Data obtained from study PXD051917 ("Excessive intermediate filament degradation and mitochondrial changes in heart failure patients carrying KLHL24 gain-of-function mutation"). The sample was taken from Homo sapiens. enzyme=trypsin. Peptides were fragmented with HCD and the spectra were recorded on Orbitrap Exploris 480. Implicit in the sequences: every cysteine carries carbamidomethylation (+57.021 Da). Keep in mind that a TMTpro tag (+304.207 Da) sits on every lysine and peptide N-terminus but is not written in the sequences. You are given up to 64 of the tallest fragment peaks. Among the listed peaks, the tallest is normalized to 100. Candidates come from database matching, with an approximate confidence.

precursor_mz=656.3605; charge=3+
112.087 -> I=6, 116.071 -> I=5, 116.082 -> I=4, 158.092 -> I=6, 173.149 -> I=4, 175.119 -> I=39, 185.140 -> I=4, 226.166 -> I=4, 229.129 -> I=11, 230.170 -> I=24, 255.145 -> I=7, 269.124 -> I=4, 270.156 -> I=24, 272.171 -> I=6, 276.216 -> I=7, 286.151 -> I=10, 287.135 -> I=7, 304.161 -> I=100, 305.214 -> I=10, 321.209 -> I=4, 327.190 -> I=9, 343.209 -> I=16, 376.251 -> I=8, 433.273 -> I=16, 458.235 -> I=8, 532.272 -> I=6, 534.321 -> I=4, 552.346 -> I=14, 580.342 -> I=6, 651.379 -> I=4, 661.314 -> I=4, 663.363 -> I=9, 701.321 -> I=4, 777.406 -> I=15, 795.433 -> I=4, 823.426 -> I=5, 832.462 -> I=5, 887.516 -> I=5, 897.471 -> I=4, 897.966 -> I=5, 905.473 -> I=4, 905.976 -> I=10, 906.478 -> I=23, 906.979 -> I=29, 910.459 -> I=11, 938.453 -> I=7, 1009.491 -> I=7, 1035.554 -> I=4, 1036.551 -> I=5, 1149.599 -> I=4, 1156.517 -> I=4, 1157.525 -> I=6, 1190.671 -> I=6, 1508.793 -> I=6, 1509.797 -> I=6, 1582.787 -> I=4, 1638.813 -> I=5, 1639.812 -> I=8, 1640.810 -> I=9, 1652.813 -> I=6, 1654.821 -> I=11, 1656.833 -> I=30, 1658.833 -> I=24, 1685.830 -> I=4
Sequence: QTENPKELDER (0.99)
PTMs: only the fixed ones
Chemical formula: C71[13C]14H141N19[15N]4O29
Calculated monoisotopic mass: 1966.0617 Da
Error: -1.0 ppm
Protein: Dystrophin (DMD, P11532)
Position in protein: 1534-1544
Taxon: Homo sapiens
Neutral mass: 1966.060 Da
Peak annotations: 304.161 -> y2; 175.119 -> y1; 433.273 -> b1; 777.406 -> b4; 305.214 -> cleaved tag; 286.151 -> y2-H2O; 663.363 -> b3; 287.135 -> y2-NH3; 532.272 -> y4; 112.087 -> R-NH3 immonium; 158.092 -> y1-NH3; 1190.671 -> y7; 832.462 -> b9^2; 887.516 -> internal PKELD; 534.321 -> b2; 661.314 -> y5